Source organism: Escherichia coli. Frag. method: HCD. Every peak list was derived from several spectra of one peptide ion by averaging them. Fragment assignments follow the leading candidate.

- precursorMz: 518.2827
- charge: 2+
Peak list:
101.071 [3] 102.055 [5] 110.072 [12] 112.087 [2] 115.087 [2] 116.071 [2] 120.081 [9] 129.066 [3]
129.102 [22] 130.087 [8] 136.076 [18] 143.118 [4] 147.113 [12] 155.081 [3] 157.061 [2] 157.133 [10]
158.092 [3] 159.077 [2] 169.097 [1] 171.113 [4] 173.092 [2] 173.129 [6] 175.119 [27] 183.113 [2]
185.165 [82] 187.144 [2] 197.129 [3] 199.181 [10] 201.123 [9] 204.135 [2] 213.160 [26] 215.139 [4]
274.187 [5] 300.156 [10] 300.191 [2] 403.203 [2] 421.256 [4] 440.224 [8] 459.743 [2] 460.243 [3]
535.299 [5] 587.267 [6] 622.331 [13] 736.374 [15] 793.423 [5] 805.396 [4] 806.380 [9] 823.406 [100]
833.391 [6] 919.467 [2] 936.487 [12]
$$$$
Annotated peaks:
y1	175.119
y2	274.187
y3	421.256
y4	535.299
y5	622.331
y6	736.374
y7	823.406
y8	936.487
b2	213.160
b3	300.191
y1-NH3	158.092
y7-H2O	805.396
y7-NH3	806.380
y7-H2O^2+	403.203
y8-NH3	919.467
y8-H2O^2+	459.743
a2	185.165
internal LS-CO	173.129
internal LS-H2O	183.113
internal LS	201.123
imm(R-NH3)	112.087
imm(F)	120.081
Sequences that fit:
  VLSNSNFVR (confident)
Mods: none; Matched intensity: 66%; Backbone bonds with an ion: 8 of 8